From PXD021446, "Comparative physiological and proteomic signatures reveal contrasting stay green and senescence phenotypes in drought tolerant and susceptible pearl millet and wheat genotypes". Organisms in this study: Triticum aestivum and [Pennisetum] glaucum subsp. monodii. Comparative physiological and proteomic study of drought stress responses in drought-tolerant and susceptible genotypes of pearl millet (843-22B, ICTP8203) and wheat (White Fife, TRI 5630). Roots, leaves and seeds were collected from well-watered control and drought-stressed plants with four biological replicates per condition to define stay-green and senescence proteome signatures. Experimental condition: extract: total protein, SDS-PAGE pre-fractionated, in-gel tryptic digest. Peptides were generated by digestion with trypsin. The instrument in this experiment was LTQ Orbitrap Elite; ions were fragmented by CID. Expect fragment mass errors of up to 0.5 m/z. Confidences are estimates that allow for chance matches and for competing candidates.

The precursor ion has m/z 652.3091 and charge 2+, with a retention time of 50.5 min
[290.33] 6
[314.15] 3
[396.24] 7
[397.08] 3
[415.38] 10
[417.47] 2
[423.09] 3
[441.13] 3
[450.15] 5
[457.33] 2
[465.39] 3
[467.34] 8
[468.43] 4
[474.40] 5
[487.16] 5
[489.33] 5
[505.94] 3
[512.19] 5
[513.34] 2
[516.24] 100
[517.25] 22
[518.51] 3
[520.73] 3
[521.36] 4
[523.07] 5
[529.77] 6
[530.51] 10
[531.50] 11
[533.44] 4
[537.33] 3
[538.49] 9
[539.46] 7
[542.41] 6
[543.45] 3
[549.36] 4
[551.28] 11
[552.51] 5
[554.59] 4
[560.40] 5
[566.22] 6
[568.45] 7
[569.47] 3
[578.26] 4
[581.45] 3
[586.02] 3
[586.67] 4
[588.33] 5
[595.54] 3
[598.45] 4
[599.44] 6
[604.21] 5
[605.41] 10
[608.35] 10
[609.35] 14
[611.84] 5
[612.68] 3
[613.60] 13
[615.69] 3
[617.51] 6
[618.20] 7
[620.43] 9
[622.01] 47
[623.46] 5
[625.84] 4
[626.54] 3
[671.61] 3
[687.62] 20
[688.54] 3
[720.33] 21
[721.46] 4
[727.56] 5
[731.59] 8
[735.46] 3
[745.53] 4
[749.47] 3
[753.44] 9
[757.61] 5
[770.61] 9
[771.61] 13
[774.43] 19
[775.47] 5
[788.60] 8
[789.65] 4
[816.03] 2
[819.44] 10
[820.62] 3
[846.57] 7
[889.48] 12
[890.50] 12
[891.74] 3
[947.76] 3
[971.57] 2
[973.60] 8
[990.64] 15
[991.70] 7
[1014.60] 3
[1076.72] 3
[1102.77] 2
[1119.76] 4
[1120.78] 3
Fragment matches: y2 (290.33), b4 (415.38), y4 (516.24), y4 isotope (517.25), b5 (530.51), b6-H2O (599.44), b6 (617.51), y5 (687.62), y5 isotope (688.54), b7-H2O (770.61), b7-NH3 (771.61), y6 (774.43), y6 isotope (775.47), b7 (788.60), b7 isotope (789.65), y7 (889.48), y8-NH3 (973.60), y8 (990.64), y8 isotope (991.70), b9 (1014.60)
Peptide: LAETDSK[Carbamyl]PEDR
Certainty: 90%
Modified residues: carbamylation on K7
Elemental formula: C52H86N16O23
Theoretical neutral mass: 1302.6052 Da
Precursor mass error: -1.2 ppm
Bonds covered: 6 of 10
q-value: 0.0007
Neutral mass: 1302.604 Da